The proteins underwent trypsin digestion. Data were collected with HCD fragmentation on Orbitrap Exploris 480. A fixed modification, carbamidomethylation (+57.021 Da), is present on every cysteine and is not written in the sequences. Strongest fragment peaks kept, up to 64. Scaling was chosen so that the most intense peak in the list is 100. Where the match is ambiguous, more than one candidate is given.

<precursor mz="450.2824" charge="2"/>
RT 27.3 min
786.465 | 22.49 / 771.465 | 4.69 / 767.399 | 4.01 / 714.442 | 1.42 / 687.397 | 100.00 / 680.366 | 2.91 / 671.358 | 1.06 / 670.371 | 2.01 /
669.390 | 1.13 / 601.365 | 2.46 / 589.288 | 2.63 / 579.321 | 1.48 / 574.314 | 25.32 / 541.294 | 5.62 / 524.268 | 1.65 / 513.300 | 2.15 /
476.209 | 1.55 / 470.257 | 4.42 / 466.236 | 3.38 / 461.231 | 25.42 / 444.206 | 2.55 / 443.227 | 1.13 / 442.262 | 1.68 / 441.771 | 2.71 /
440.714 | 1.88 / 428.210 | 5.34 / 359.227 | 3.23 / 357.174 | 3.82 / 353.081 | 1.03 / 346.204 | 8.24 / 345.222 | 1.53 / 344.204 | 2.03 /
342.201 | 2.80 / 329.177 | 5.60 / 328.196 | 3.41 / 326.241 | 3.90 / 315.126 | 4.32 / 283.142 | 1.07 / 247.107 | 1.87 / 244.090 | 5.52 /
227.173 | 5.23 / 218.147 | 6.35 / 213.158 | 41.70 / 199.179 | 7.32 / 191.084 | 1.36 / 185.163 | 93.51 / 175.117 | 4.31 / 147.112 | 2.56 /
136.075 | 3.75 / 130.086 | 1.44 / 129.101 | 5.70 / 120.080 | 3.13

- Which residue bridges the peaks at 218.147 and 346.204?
  Measured gap 128.057 versus residue mass 128.059: a match to glutamine (Q).

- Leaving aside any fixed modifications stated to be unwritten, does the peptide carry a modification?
  No modifications to list.

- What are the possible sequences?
  * IVLIDQAK	99%

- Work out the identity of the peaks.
  y1-H2O 129.101, y1-NH3 130.086, y1 147.112, a2 185.163, internal LI-CO 199.179, b2 213.158, y2 218.147, internal LI 227.173, internal DQ 244.090, internal DQA 315.126, b3 326.241, y3-H2O 328.196, y3-NH3 329.177, internal LID 342.201, y6++ 344.204, y3 346.204, internal IDQ 357.174, internal IDQA 428.210, y4-NH3 444.206, y4 461.231, internal LIDQ 470.257, y5 574.314, y6-H2O 669.390, y6-NH3 670.371, y6 687.397, y7 786.465

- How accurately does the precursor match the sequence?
  The calculated m/z comes out at 450.2817, for an error of +1.6 ppm.

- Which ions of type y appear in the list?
  y1, y2, y3, y4, y5, y6 and y7.

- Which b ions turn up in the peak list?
  b2 and b3.